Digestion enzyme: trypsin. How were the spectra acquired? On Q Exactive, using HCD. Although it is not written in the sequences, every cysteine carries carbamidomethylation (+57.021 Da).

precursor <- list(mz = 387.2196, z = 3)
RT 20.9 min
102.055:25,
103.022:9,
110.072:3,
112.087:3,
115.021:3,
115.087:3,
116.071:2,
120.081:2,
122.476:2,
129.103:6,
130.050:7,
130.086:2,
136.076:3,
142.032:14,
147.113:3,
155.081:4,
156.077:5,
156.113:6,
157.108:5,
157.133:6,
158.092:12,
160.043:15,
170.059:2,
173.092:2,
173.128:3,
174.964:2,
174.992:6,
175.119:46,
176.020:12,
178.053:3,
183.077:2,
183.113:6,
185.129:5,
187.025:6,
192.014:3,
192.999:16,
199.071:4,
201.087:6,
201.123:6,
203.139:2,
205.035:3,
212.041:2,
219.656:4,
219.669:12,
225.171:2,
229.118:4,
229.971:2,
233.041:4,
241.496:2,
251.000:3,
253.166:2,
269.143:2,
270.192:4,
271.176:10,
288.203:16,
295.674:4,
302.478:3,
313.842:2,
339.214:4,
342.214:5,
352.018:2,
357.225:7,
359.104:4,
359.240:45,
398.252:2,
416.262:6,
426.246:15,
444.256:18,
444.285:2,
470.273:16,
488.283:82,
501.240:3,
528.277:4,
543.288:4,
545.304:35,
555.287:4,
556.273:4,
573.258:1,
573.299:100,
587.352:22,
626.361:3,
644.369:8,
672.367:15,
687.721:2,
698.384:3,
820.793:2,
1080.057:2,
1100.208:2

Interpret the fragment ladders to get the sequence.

A precursor at m/z 387.2196 with charge 3+ means a neutral mass of 1158.637 Da.

y ions read from the C-terminal end; the starting point is water plus a proton (19.018):
y1 175.119: +156.101 = R
y2 288.203: +113.084 = L/I
y3 359.240: +71.037 = A
y4 488.283: +129.043 = E
y5 587.352: +99.069 = V
Subtract the last y ion from the whole peptide (MH+): 572.29 = unidentified residues

b series, reading in from the N-terminus, initial value a proton (1.007):
b2 270.192: +269.185 = tentatively L/I + R, order unknown
b3 357.225: +87.033 = S
b4 444.256: +87.031 = S
b5 573.299: +129.043 = E
b6 672.367: +99.068 = V

From these steps alone: {269.185}SSEVEALR. I and L are not distinguished.

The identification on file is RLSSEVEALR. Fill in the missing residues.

Gap 269.185 -> RL (269.185)
The peptide's calculated mass is 1158.636 Da.

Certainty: 99%
What each peak is: 102.055 Imm-E, 112.087 Imm-R-NH3, 157.108 y1-H2O, 157.133 int. AL-CO, 158.092 y1-NH3, 173.092 int. EA-CO, 173.128 int. LS-CO, 175.119 y1, 183.077 int. EA-H2O, 183.113 int. LS-H2O, 185.129 int. AL, 201.087 int. EA, 201.123 int. LS, 229.118 int. EV, 253.166 b2-NH3, 270.192 b2, 271.176 y2-NH3, 288.203 y2, 339.214 b3-H2O, 342.214 y3-NH3, 357.225 b3, 359.240 y3, 416.262 a4, 426.246 b4-H2O, 444.256 b4, 470.273 y4-H2O, 488.283 y4, 545.304 a5, 555.287 b5-H2O, 556.273 b5-NH3, 573.299 b5, 587.352 y5, 644.369 a6, 672.367 b6, 698.384 y6-H2O